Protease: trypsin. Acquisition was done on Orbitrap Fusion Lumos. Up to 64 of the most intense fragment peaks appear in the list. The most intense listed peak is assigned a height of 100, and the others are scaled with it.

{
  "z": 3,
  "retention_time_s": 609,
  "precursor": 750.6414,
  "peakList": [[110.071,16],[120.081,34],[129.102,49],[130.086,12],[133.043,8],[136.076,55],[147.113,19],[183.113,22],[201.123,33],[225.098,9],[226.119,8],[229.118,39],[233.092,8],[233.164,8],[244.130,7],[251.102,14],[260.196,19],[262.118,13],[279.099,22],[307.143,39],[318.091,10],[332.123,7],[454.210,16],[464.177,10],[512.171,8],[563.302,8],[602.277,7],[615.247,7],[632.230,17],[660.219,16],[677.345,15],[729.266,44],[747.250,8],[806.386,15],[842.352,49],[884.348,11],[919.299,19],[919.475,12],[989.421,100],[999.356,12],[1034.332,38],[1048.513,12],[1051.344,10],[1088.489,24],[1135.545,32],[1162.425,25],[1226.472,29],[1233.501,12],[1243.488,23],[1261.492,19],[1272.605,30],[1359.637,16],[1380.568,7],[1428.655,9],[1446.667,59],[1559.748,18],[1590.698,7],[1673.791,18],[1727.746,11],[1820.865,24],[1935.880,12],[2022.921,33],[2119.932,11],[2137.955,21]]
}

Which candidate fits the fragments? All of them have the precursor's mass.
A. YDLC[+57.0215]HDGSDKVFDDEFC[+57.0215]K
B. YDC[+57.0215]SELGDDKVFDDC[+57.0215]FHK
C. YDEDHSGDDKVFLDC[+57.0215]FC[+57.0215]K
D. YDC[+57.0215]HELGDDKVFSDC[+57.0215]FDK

Candidate C: YDEDHSGDDKVFLDC[+57.0215]FC[+57.0215]K.

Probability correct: 99%
Fragment matches:
  989.421 y(7)
  136.076 Imm-Y
  129.102 y(1)-18
  842.352 y(6)
  729.266 y(5)
  307.143 y(2)
  1034.332 b(9)
  120.081 Imm-F
  1162.425 b(10)
  1088.489 y(8)
  1243.488 b(11)-18
  279.099 b(2)
  147.113 y(1)
  919.299 b(8)
  1261.492 b(11)
  632.230 a(5)
  110.071 Imm-H
  454.210 y(3)
  660.219 b(5)
  251.102 a(2)
  1233.501 a(11)
  130.086 y(1)-17
  1727.746 y(14)
  225.098 internal HS
  133.043 Imm-C(cam)
  747.250 b(6)
  1590.698 y(13)
  244.130 internal DK
Apparently also in the isolation window: LDSDFNISSHSELENSSELK (3+), giving b(2) 229.118, y(2) 260.196, y(5) 563.302, y(6) 677.345, y(7) 806.386, y(8) 919.475, y(9) 1048.513, y(10) 1135.545, y(11) 1272.605, y(12) 1359.637, y(13) 1446.667, y(14) 1559.748, y(15) 1673.791, y(16) 1820.865, y(17) 1935.880, y(18) 2022.921, y(19) 2137.955